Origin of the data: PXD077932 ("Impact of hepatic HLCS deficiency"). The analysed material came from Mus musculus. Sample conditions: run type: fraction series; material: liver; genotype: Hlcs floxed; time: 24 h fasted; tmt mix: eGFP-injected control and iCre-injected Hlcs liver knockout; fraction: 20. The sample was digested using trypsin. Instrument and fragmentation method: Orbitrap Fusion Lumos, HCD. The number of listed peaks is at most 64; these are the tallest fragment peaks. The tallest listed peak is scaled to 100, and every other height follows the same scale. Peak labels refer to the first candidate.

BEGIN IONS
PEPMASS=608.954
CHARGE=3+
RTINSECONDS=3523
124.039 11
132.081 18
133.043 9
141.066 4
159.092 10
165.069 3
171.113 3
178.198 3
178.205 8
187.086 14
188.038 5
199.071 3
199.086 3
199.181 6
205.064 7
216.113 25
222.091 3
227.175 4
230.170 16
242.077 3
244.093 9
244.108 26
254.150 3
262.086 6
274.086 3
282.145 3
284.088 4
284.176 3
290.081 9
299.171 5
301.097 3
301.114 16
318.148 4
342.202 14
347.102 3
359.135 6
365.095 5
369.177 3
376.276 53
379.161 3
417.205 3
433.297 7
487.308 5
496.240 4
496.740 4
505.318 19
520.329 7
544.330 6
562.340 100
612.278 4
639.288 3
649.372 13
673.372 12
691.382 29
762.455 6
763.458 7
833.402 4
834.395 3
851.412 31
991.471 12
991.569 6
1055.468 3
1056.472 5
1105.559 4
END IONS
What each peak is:
376.28 → y1
505.32 → y2
562.34 → y3
691.38 → y4
851.41 → y5
1055.47 → y7
244.11 → b2
359.14 → b3
487.31 → y2-H2O
544.33 → y3-H2O
673.37 → y4-H2O
833.40 → y5-H2O
417.21 → y5-H2O++
991.47 → y7-CH4SO
639.29 → b6-H2O
216.11 → a2
171.11 → int(GL)
199.18 → int(LL-CO)
205.06 → int(GM(+15.99))
227.18 → int(LL)
244.09 → int(DQ)
262.09 → int(C(+57.02)E-CO)
290.08 → int(C(+57.02)E)
299.17 → int(QGL)
301.11 → int(DQG)
318.15 → int(LGM(+15.99))
347.10 → int(C(+57.02)EG)
365.10 → int(GM(+15.99)C(+57.02))
133.04 → imm C(cam)
159.09 → imm W
230.17 → tag ion
Possible peptides:
  GWDQGLLGM(+15.99)C(+57.02)EGEK(+229.16): 0.99
Theoretical neutral mass: 1823.8385 Da; Matched intensity: 71%; Cleavages seen: 8 of 13; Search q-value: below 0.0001; Organism: Mus musculus; Neutral mass: 1823.840 Da